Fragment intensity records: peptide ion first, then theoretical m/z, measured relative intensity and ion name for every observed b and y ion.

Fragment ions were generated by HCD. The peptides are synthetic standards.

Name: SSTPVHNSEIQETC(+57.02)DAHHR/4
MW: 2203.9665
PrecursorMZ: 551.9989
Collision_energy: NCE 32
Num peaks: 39
175.071 44 b2
175.119 47 y1
225.122 15 y3++
260.641 23 y4++
276.119 1 b3
299.465 1 y7+++
312.178 65 y2
318.154 9 y5++
385.165 4 y9+++
398.169 22 y6++
422.860 6 y10+++
448.693 57 y7++
470.212 2 b9++
513.215 51 y8++
520.274 42 y4
577.244 60 y9++
578.585 89 y14+++
611.608 14 y15+++
633.786 40 y10++
635.301 37 y5
643.959 100 y16+++
677.641 47 y17+++
698.307 11 y11++
706.652 5 y18+++
723.342 2 b7
741.823 19 y12++
795.331 48 y6
798.845 40 y13++
867.374 49 y14++
878.876 1 b16++
896.379 48 y7
916.908 9 y15++
939.417 20 b9
965.435 7 y16++
1025.422 37 y8
1052.501 4 b10
1153.480 12 y9
1266.564 2 y10
1482.639 1 y12

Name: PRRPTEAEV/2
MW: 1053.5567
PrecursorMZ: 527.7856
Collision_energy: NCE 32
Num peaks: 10
118.086 18 y1
254.161 15 b2
304.685 10 b5++
369.206 48 b6++
404.725 19 b7++
410.262 16 b3
469.246 100 b8++
479.259 7 y8++
645.309 14 y6
801.410 16 y7

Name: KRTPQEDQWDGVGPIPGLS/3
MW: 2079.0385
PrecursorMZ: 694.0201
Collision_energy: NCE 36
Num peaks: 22
106.050 9 y1
219.134 15 y2
276.155 5 y3
285.203 1 b2
373.208 100 y4
386.251 1 b3
492.249 2 b8++
585.289 2 b9++
611.362 2 b5
642.802 5 b10++
671.313 11 b11++
720.847 11 b12++
749.358 21 b13++
797.884 12 b14++
854.426 22 b15++
855.432 14 b7
931.463 8 b17++
983.490 3 b8
1169.570 2 b9
1284.597 3 b10
1440.687 2 b12
1497.708 2 b13

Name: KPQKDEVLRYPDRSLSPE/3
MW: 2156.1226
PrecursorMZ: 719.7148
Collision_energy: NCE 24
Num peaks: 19
148.060 9 y1
226.155 27 b2
245.113 33 y2
354.214 9 b3
482.309 6 b4
547.819 18 b9++
597.336 18 b5
629.351 9 b10++
688.362 24 y6
716.383 33 y12++
726.378 12 b6
735.391 33 b12++
780.904 45 y13++
838.418 27 y14++
900.442 9 y8
902.465 21 y15++
966.495 39 y16++
1015.021 100 y17++
1063.505 9 y9

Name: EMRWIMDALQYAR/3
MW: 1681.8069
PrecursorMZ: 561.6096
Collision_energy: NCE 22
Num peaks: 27
175.119 6 y1
246.156 7 y2
269.143 12 y4++
325.685 16 y5++
358.681 3 b5++
361.203 4 y6++
409.219 46 y3
418.717 4 y7++
424.201 4 b6++
481.715 12 b7++
484.237 4 y8++
517.233 31 b8++
537.278 100 y4
573.775 10 b9++
603.271 3 b4
637.805 6 b10++
650.362 31 y5
711.869 3 y11++
716.355 18 b5
719.336 1 b11++
721.399 13 y6
836.426 29 y7
847.395 9 b6
962.422 10 b7
967.467 9 y8
1033.459 32 b8
1146.543 6 b9

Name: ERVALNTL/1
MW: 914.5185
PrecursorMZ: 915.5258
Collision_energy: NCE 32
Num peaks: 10
233.150 5 y2
286.151 34 b2
347.193 6 y3
385.219 13 b3
456.257 14 b4
460.277 6 y4
569.341 16 b5
683.383 29 b6
784.431 36 b7
786.483 100 y7

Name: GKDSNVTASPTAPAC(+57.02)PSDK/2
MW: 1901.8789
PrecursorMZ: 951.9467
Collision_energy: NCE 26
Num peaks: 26
147.113 4 y1
186.124 8 b2
262.140 3 y2
301.151 10 b3
349.172 3 y3
388.183 9 b4
446.225 60 y4
502.226 9 b5
601.294 38 b6
606.255 18 y5
702.342 16 b7
773.379 35 b8
774.345 94 y7
845.382 17 y8
860.411 48 b9
878.894 7 b18++
1043.483 100 y10
1058.511 5 b11
1129.548 42 b12
1130.515 74 y11
1201.552 32 y12
1297.638 8 b14
1302.599 66 y13
1401.668 7 y14
1457.669 16 b15
1602.743 5 y16

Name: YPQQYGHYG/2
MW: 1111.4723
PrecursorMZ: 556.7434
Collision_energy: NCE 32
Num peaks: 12
239.103 36 y2
261.123 32 b2
376.162 15 y3
433.183 24 y4
437.696 30 b7++
475.212 100 y8++
517.241 13 b4
596.246 20 y5
724.305 23 y6
852.363 23 y7
874.384 19 b7
949.416 26 y8

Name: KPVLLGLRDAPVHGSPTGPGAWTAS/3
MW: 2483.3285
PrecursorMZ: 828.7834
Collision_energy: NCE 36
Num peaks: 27
106.050 21 y1
177.087 42 y2
226.155 24 b2
278.135 21 y3
325.223 24 b3
438.307 23 b4
439.303 5 b8++
464.214 12 y4
496.816 7 b9++
532.335 8 b10++
551.392 25 b5
580.861 12 b11++
630.395 16 b12++
689.325 8 y7
698.925 37 b13++
727.436 23 b14++
770.952 64 b15++
819.478 10 b16++
870.002 20 b17++
898.513 65 b18++
947.039 17 b19++
975.550 73 b20++
992.625 21 b9
1011.068 100 b21++
1063.662 16 b10
1104.108 8 b22++
1259.783 21 b12

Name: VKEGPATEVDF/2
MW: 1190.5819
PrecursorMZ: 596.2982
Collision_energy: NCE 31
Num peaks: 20
166.086 85 y1
228.171 19 b2
281.113 100 y2
342.190 1 b7++
357.213 7 b3
380.182 7 y3
406.711 14 b8++
414.235 5 b4
509.224 2 y4
513.759 20 b10++
582.325 10 b6
610.272 2 y5
683.372 15 b7
778.362 5 y7
812.415 51 b8
835.383 2 y8
911.483 42 b9
964.426 4 y9
1026.510 47 b10
1092.521 7 y10

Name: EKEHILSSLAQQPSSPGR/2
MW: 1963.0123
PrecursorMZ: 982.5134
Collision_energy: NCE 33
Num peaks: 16
175.119 11 y1
329.193 7 y3
524.246 11 b4
600.310 31 y6
637.330 8 b5
728.369 10 y7
750.414 7 b6
789.423 8 y15++
856.427 9 y8
927.464 19 y9
1040.548 13 y10
1127.580 23 y11
1214.612 55 y12
1327.696 100 y13
1364.717 7 b12
1440.781 25 y14

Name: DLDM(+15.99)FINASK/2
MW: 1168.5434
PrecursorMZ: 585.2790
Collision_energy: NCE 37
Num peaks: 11
147.113 54 y1
229.118 74 b2
234.145 54 y2
305.182 54 y3
344.145 41 b3
419.225 100 y4
491.181 14 b4
532.309 63 y5
679.377 96 y6
826.413 22 y7
941.440 32 y8

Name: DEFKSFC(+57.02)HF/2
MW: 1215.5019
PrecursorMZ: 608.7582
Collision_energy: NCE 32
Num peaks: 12
166.086 100 y1
245.077 60 b2
303.145 56 y2
413.189 15 y6++
463.176 29 y3
486.723 35 y7++
607.272 13 b5
610.244 13 y4
697.276 83 y5
825.371 50 y6
914.371 14 b7
972.440 27 y7